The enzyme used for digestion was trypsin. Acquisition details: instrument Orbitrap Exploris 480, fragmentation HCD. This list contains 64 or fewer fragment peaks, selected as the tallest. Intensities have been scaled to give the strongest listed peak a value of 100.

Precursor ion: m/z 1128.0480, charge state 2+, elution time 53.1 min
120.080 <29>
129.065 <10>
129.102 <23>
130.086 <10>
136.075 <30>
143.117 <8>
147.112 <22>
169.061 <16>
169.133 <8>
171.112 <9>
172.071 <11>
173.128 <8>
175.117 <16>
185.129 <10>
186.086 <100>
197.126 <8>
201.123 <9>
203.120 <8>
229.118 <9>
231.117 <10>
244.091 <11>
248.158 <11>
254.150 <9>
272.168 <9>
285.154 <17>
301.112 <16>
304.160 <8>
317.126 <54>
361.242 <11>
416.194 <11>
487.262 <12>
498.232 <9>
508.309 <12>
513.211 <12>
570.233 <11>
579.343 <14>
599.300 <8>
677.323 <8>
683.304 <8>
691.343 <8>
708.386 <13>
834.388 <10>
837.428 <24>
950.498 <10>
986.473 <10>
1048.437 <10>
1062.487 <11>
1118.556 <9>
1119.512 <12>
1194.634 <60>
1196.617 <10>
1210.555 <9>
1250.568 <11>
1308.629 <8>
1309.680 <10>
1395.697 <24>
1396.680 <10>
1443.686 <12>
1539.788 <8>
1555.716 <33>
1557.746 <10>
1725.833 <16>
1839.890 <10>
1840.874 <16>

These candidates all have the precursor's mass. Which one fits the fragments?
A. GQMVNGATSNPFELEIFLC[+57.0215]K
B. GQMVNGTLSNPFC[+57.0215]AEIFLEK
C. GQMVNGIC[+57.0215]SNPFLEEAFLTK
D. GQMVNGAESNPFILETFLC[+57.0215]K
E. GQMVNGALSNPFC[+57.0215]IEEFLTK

Candidate C. The matched b and y ions number 6 for A, 6 for B, 15 for C, 6 for D and 9 for E.

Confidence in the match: 99%
Ion assignments: 120.080 [imm(F)] | 129.102 [y1-H2O] | 130.086 [y1-NH3] | 143.117 [internal-GI-CO] | 147.112 [y1] | 169.061 [b2-NH3] | 171.112 [internal-GI] | 172.071 [internal-NG] | 186.086 [b2] | 248.158 [y2] | 285.154 [internal-NGI] | 317.126 [b3] | 361.242 [y3] | 416.194 [b4] | 508.309 [y4] | 513.211 [b5-NH3] | 570.233 [b6-NH3] | 579.343 [y5] | 683.304 [b7-NH3] | 708.386 [y6] | 837.428 [y7] | 950.498 [y8] | 1119.512 [prec-NH3²⁺] | 1194.634 [y10] | 1395.697 [y12] | 1555.716 [y13] | 1725.833 [y15] | 1839.890 [y16]